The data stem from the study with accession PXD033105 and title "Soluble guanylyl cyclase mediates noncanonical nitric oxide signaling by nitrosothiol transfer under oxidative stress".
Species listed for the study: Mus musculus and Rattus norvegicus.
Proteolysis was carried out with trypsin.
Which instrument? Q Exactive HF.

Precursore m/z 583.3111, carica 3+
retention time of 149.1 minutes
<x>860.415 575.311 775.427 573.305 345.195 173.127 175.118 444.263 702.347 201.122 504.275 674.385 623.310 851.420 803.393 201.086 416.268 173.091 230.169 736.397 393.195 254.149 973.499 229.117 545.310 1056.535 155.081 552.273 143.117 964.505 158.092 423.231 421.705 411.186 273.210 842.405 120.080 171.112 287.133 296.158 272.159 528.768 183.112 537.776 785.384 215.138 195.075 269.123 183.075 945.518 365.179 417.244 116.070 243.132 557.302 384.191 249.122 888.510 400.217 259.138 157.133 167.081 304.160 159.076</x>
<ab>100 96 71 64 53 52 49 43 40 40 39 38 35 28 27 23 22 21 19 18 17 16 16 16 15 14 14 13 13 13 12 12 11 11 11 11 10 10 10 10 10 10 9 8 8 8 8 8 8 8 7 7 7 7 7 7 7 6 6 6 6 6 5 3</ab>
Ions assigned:
  175.12 y1
  304.16 y2
  417.24 y3
  504.28 y4
  575.31 y5
  674.39 y6
  775.43 y7
  888.51 y8
  345.20 b1
  444.26 b2
  573.31 b3
  702.35 b4
  803.39 b5
  860.42 b6
  973.50 b7
  158.09 y1-NH3
  287.13 y2-NH3
  400.22 y3-NH3
  557.30 y5-H2O
  785.38 b5-H2O
  842.41 b6-H2O
  1056.54 b8-H2O
  416.27 a2
  545.31 a3
  143.12 GI-CO internal
  159.08 TG internal
  171.11 GI internal
  173.13 TV-CO internal
  183.11 TV-H2O internal
  201.12 TV internal
  215.14 IT internal
  229.12 VE internal
  243.13 LE internal
  254.15 TGI-H2O internal
  272.16 TGI internal
  230.17 intact tag
Possible identities:
#1 (+229.16)-DVEETGITVASLER, 0.99
PTMs: a TMT 6/10/11-plex tag on the N-terminus; Theoretical neutral mass: 1746.9202 Da; Precursor mass error: -5.0 ppm; Bond coverage: 13 of 13; Neutral mass: 1746.911 Da; Order taken from the database: none